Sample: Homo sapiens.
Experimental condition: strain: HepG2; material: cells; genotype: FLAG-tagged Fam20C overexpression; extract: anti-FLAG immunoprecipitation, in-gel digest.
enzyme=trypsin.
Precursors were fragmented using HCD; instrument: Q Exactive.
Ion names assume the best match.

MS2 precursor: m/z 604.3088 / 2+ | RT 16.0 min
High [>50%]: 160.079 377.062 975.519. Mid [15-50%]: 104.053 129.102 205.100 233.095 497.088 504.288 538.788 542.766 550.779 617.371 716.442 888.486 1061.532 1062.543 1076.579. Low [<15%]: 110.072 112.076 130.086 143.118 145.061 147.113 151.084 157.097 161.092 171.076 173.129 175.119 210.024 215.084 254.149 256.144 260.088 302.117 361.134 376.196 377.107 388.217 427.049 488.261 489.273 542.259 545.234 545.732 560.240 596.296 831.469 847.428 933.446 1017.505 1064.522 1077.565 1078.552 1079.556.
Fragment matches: y9 at 975.519; a2 at 205.100; y5 at 617.371; M immonium at 104.053; y8 at 888.486; y6 at 716.442; b2 at 233.095; y4 at 504.288; y10 at 1076.579; y10^2+ at 538.788; y1-H2O at 129.102; internal-SGD at 260.088; y9^2+ at 488.261; internal-TSGD at 361.134; b2-H2O at 215.084; y7 at 831.469; b3-H2O at 302.117; y1 at 147.113; internal-SG at 145.061; y1-NH3 at 130.086
ID: MTSGDVLSNRK
Assignment confidence: 99%
Mods: none; Calculated monoisotopic mass: 1206.6027 Da; Share of listed intensity explained: 47%; From protein: Golgi-resident adenosine 3',5'-bisphosphate 3'-phosphatase (BPNT2, Q9NX62); Location: 106-116; Species: Homo sapiens; Neutral mass: 1206.603 Da; Stretches of unproven order: S8-R10